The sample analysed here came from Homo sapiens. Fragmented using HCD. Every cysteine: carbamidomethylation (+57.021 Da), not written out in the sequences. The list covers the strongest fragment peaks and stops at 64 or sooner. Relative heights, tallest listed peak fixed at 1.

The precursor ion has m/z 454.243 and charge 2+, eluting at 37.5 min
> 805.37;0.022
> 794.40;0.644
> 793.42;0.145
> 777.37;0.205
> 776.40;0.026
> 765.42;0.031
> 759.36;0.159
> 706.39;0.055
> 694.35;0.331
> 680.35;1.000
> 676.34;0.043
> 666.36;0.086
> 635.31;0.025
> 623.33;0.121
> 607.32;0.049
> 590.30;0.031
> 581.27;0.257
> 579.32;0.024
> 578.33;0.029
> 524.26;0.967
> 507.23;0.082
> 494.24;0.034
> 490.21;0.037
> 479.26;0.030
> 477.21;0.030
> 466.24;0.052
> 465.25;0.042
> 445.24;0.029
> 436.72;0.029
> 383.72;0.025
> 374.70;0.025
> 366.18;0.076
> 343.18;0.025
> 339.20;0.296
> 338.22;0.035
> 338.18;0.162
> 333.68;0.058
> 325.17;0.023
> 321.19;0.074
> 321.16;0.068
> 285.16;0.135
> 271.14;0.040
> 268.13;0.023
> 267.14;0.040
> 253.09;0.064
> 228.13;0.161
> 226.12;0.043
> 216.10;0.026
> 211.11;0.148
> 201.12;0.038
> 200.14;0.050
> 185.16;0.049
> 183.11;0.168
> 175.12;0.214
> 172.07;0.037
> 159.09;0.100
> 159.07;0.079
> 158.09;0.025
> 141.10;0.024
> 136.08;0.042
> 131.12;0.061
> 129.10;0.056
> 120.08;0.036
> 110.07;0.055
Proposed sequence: LNGVWYR
ID confidence: 99%
Modifications: none | Elemental formula: C43H62N12O10 | Explained intensity: 60% | Backbone bonds with an ion: 6 of 6 | Precursor neutral mass: 906.471 Da | Stretches of unproven order: none
Fragment assignments:
> 805.37;0.022 (n/a)
> 794.40;0.644 (y6)
> 793.42;0.145 (n/a)
> 777.37;0.205 (y6-NH3)
> 776.40;0.026 (n/a)
> 765.42;0.031 (n/a)
> 759.36;0.159 (n/a)
> 706.39;0.055 (n/a)
> 694.35;0.331 (n/a)
> 680.35;1.000 (y5)
> 676.34;0.043 (n/a)
> 666.36;0.086 (n/a)
> 635.31;0.025 (n/a)
> 623.33;0.121 (y4)
> 607.32;0.049 (n/a)
> 590.30;0.031 (n/a)
> 581.27;0.257 (n/a)
> 579.32;0.024 (n/a)
> 578.33;0.029 (n/a)
> 524.26;0.967 (y3)
> 507.23;0.082 (y3-NH3)
> 494.24;0.034 (n/a)
> 490.21;0.037 (n/a)
> 479.26;0.030 (n/a)
> 477.21;0.030 (n/a)
> 466.24;0.052 (n/a)
> 465.25;0.042 (n/a)
> 445.24;0.029 (precursor-H2O²⁺)
> 436.72;0.029 (n/a)
> 383.72;0.025 (n/a)
> 374.70;0.025 (n/a)
> 366.18;0.076 (n/a)
> 343.18;0.025 (GVW internal)
> 339.20;0.296 (n/a)
> 338.22;0.035 (n/a)
> 338.18;0.162 (y2)
> 333.68;0.058 (n/a)
> 325.17;0.023 (n/a)
> 321.19;0.074 (n/a)
> 321.16;0.068 (y2-NH3)
> 285.16;0.135 (b3)
> 271.14;0.040 (NGV internal)
> 268.13;0.023 (b3-NH3)
> 267.14;0.040 (b3-H2O)
> 253.09;0.064 (n/a)
> 228.13;0.161 (b2)
> 226.12;0.043 (n/a)
> 216.10;0.026 (n/a)
> 211.11;0.148 (b2-NH3)
> 201.12;0.038 (n/a)
> 200.14;0.050 (a2)
> 185.16;0.049 (n/a)
> 183.11;0.168 (n/a)
> 175.12;0.214 (y1)
> 172.07;0.037 (NG internal)
> 159.09;0.100 (immonium W)
> 159.07;0.079 (n/a)
> 158.09;0.025 (y1-NH3)
> 141.10;0.024 (n/a)
> 136.08;0.042 (immonium Y)
> 131.12;0.061 (n/a)
> 129.10;0.056 (n/a)
> 120.08;0.036 (n/a)
> 110.07;0.055 (n/a)